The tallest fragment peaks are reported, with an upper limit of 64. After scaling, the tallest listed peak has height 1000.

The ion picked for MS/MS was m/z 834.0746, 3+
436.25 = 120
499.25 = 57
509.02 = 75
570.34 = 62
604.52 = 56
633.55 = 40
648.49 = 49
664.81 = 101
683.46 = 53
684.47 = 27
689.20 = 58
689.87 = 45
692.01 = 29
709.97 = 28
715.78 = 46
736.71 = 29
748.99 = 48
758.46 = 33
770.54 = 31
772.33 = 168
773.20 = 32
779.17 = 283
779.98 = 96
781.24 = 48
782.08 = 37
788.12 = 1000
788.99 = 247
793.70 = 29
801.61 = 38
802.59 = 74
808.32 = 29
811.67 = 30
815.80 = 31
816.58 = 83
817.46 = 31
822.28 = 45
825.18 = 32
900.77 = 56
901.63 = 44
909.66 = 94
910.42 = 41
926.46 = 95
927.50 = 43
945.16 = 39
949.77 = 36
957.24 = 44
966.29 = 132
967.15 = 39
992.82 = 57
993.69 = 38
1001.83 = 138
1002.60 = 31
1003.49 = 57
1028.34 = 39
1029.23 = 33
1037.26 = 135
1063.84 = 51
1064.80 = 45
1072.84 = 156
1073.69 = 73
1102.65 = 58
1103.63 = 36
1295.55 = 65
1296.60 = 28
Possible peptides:
1) ADAVAAALQDPSATSDRTEMPARR - 90%
Modified residues: none
Monoisotopic mass: 2499.2136 Da
Share of listed intensity explained: 47%
Cleavages seen: 6 of 23
Species: Chlamydomonas reinhardtii
Observed mass: 2499.202 Da
Peak labels: 788.12 (y14 2+); 779.17 (y14-H2O 2+); 772.33 (y22 3+); 1072.84 (y20 2+); 1001.83 (y18 2+ or b20 2+); 1037.26 (y19 2+); 966.29 (y17 2+); 926.46 (b10); 909.66 (y16 2+); 570.34 (b7); 683.46 (b8); 927.50 (b10 13C); 684.47 (b8 13C)

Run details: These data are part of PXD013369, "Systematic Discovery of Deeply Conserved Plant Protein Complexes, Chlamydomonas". The sample was prepared from Chlamydomonas reinhardtii. Sample details: run type: fraction series; strain: UTEX 2337 (cell wall-less); material: whole cells; extract: nuclear extract (CelLytic PN kit); method: size exclusion fractionation (BioSep-SEC-s4000), Orbitrap Fusion; fraction: 34. Peptides were produced with trypsin as the protease. Fragment m/z values are accurate only to about 0.5.